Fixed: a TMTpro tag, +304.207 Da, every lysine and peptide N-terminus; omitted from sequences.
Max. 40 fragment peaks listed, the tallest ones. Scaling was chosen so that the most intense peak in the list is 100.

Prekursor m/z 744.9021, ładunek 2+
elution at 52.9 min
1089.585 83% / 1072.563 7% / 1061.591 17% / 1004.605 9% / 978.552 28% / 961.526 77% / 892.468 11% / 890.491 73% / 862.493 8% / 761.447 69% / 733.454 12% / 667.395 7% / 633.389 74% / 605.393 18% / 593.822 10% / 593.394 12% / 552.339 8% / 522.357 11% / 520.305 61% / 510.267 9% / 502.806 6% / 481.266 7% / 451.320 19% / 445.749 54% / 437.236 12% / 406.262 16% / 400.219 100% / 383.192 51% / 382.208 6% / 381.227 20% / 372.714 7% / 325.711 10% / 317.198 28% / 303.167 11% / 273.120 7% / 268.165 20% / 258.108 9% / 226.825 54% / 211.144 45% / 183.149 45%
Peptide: TNLQEAQPLGN [0.99]
Molecular formula: C57[13C]7H106N16[15N]2O22
Calculated monoisotopic mass: 1487.7905 Da
Error: -0.5 ppm
Matched intensity: 71%
Cleavage: one end was not made by the enzyme
Order not fixed by the main ion series: L9-N11
Assignments:
1089.585 83% <b7+> / 1072.563 7% <b7-NH3+> / 1061.591 17% <a7+> / 1004.605 9% <?> / 978.552 28% <?> / 961.526 77% <b6+> / 892.468 11% <?> / 890.491 73% <b5+> / 862.493 8% <a5+> / 761.447 69% <b4+> / 733.454 12% <a4+> / 667.395 7% <?> / 633.389 74% <b3+> / 605.393 18% <a3+> / 593.822 10% <?> / 593.394 12% <?> / 552.339 8% <?> / 522.357 11% <?> / 520.305 61% <b2+> / 510.267 9% <?> / 502.806 6% <?> / 481.266 7% <?> / 451.320 19% <?> / 445.749 54% <?> / 437.236 12% <?> / 406.262 16% <b1+> / 400.219 100% <y4+> / 383.192 51% <y4-NH3+> / 382.208 6% <y4-H2O+> / 381.227 20% <?> / 372.714 7% <?> / 325.711 10% <?> / 317.198 28% <?> / 303.167 11% <y3+> / 273.120 7% <?> / 268.165 20% <internal PLG> / 258.108 9% <internal QE> / 226.825 54% <?> / 211.144 45% <internal PL> / 183.149 45% <internal PL-CO>

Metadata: Digested with trypsin. Measurements were performed with Orbitrap Fusion Lumos as the instrument.